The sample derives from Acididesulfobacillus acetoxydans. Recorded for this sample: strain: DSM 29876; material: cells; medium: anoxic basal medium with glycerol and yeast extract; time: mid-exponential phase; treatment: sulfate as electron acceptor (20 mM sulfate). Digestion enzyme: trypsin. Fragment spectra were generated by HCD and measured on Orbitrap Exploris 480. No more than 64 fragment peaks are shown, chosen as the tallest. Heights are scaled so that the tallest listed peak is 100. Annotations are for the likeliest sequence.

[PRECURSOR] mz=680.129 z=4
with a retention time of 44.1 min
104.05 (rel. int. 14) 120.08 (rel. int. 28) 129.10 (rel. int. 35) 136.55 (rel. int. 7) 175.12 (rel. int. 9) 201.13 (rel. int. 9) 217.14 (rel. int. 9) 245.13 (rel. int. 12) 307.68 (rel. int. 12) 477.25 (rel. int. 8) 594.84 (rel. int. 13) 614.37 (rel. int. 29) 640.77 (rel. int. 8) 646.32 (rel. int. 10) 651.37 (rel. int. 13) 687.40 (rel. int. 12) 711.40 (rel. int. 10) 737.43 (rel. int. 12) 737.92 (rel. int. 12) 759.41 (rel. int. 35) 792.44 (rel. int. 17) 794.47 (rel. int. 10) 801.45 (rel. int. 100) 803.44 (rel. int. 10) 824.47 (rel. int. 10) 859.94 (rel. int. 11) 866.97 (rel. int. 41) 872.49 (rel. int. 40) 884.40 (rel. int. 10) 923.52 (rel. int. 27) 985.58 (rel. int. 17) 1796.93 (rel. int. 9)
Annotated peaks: y1 at 175.12; y6 at 614.37; y6 2+ at 307.68; y11 2+ at 594.84; y12 2+ at 651.37; y14 2+ at 737.43; y16 2+ at 801.45; y17 2+ at 866.97; y18 2+ at 923.52; b5 at 646.32; b6 at 759.41; b7 at 872.49; b8 at 985.58; y16-H2O 2+ at 792.44; int. FP at 245.13; imm M at 104.05; imm F at 120.08
Putative peptide: KYQPEIILMGATAIGRDVFPAVATR (0.90)
Modifications: none; Matched intensity: 72%; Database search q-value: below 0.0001; Neutral mass: 2716.487 Da